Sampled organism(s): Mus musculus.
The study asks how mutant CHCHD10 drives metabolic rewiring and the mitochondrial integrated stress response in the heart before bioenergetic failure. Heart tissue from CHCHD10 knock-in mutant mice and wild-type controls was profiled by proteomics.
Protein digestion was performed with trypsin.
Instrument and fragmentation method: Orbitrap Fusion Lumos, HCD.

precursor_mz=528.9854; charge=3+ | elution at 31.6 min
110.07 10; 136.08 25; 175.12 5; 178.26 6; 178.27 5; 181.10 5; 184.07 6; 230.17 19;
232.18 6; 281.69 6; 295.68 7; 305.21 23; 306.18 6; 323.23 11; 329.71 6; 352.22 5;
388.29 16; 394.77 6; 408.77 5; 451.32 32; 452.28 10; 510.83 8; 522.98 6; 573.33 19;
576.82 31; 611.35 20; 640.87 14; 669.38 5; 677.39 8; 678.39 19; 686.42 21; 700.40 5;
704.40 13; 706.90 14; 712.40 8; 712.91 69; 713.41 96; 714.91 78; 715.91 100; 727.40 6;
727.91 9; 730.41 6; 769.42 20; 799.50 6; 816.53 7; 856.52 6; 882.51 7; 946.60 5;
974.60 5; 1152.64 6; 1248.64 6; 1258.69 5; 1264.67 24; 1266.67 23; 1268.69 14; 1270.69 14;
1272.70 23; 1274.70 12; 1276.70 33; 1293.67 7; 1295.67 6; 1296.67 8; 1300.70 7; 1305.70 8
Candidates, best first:
* (tmtpro)-REILGTC(cam)K(tmtpro): 99%
Calculated monoisotopic mass: 1583.9314 Da
Explained intensity: 20%
Cleavages seen: 6 of 7
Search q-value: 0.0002
Protein match: Vinculin (Vcl, Q64727)
Residues: 319-326
Species: Mus musculus
Residues the ladder does not order: R1-E2
Peaks accounted for:
451.32: y1 +K(tmtpro)
611.35: y2 +C(cam)
306.18: y2++
712.40: y3 +T
769.42: y4 +G
882.51: y5 +L
295.68: b2++ +(tmtpro)-RE
352.22: b3++ +I
816.53: b4 +L
408.77: b4++
974.60: b6 +GT
573.33: b2-NH3
686.42: b3-NH3
799.50: b4-NH3
856.52: b5-NH3
946.60: a6
522.98: p-H2O+++
305.21: intact tag